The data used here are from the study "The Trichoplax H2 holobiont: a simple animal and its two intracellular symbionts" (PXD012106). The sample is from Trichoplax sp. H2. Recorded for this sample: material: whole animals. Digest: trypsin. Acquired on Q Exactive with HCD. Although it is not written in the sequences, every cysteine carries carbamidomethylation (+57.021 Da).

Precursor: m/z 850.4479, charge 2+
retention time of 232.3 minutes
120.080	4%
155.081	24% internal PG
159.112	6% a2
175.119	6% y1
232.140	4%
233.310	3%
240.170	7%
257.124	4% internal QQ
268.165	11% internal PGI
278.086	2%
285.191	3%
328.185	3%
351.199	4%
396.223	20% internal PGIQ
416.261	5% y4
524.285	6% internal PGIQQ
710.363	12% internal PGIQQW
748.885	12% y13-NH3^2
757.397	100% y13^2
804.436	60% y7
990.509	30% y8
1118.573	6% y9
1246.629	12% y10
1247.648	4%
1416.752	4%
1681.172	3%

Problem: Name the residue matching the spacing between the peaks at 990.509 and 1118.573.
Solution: The match is glutamine (Q): gap 128.064, residue mass 128.059.

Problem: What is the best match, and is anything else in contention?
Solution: SVPGIQQWPYQAVAR
Estimated probability: 99%

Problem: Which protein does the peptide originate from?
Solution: T-complex protein 1 subunit gamma (TRIADDRAFT_50033, B3RS97, Trichoplax adhaerens), residues 427 to 441.

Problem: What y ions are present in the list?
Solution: y1, y4, y7, y8, y9, y10 and y13.